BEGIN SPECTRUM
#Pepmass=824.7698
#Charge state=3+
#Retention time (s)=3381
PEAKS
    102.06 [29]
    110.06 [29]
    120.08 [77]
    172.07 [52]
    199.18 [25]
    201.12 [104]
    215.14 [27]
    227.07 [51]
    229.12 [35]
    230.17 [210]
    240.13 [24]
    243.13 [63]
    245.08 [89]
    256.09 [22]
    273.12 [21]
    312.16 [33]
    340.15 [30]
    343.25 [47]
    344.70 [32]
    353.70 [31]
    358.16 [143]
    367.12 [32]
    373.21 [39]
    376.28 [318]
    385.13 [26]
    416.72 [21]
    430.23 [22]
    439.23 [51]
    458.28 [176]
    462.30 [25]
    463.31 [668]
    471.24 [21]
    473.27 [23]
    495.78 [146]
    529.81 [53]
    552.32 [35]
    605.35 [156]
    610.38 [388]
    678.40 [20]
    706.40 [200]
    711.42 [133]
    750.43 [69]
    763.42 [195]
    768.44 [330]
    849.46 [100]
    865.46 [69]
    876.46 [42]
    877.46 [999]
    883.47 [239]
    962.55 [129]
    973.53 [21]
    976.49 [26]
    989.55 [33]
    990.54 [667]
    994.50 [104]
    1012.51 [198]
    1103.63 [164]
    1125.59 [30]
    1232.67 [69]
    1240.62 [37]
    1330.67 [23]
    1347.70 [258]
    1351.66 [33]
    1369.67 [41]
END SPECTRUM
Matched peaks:
| m/z | ion |
|---|---|
| 376.28 | y1 +K[+229.1629] |
| 463.31 | y2 +S |
| 610.38 | y3 +F |
| 711.42 | y4 +T |
| 768.44 | y5 +G |
| 883.47 | y6 +D |
| 1012.51 | y7 +E |
| 1125.59 | y8 +I |
| 1240.62 | y9 +D |
| 1369.67 | y10 +E |
| 343.25 | b1 +[+229.1629]-L |
| 458.28 | b2 +D |
| 605.35 | b3 +F |
| 706.40 | b4 +T |
| 763.42 | b5 +G |
| 877.46 | b6 +N |
| 990.54 | b7 +L |
| 1103.63 | b8 +I |
| 1232.67 | b9 +E |
| 1347.70 | b10 +D |
| 750.43 | y5-H2O |
| 865.46 | y6-H2O |
| 994.50 | y7-H2O |
| 1351.66 | y10-H2O |
| 973.53 | b7-NH3 |
| 1330.67 | b10-NH3 |
| 678.40 | a4 |
| 849.46 | a6 |
| 962.55 | a7 |
| 172.07 | internal GN |
| 201.12 | internal DI-CO |
| 215.14 | internal IE-CO |
| 227.07 | internal ED-H2O |
| 229.12 | internal DI |
| 243.13 | internal IE |
| 245.08 | internal ED |
| 273.12 | internal TGN |
| 340.15 | internal IED-H2O |
| 358.16 | internal IED |
| 471.24 | internal LIED |
| 102.06 | Imm-E |
| 120.08 | Imm-F |
| 230.17 | cleaved tag |
Leading candidate: [+229.1629]-LDFTGNLIEDIEDGTFSK[+229.1629]
Estimated confidence: very strong, 99%
Runners-up: none in contention
Calculated mass: 2471.2837 Da | Matched intensity: 90% | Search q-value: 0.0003 | Neutral mass: 2471.288 Da

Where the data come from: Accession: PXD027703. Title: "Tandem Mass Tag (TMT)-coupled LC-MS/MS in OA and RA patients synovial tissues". The biological material was derived from Homo sapiens. The sample: run type: fraction series; material: synovial tissue; mixed groups: rheumatoid arthritis pools and osteoarthritis pools; extract: high pH reversed-phase peptide fraction. Digest: trypsin. Acquisition details: instrument Q Exactive, fragmentation HCD.